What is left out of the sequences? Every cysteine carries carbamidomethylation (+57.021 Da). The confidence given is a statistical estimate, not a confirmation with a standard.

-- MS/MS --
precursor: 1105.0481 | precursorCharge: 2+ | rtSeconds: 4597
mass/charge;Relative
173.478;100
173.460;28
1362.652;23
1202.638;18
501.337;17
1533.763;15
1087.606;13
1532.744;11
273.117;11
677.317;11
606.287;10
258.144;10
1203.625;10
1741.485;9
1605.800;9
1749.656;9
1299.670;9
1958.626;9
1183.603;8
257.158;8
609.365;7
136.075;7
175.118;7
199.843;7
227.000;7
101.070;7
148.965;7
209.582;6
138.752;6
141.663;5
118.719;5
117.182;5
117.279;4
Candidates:
1. SGQYGLAGICN(deam)GGGGASSILIQK (fairly confident)
Modifications: deamidation on N11 | Chemical formula: C93H153N27O33S | Calculated monoisotopic mass: 2208.0845 Da | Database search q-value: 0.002 | Measured neutral mass: 2208.082 Da | Residues whose order the peaks leave open: S1-Q3, Y4-L6, G8-I9, G12-I19, L20-K23
Peak assignments: 501.337 y4 | 1087.606 y12 | 1202.638 y13 | 1362.652 y14 | 1532.744 y16 | 273.117 b3 | 606.287 b6 | 677.317 b7 | 257.158 y2-H2O | 258.144 y2-NH3 | 101.070 imm. Q | 136.075 imm. Y

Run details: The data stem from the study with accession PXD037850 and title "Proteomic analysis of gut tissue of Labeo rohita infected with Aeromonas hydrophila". Material from Labeo rohita was analysed. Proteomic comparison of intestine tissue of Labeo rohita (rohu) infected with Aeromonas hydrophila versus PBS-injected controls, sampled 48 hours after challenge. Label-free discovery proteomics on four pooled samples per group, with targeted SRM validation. Conditions of this sample: material: intestine tissue; treatment: vehicle (PBS injection); time: 48 hours post infection. Enzymatic digestion was performed using trypsin. MS instrument: Orbitrap Fusion | fragmentation: HCD.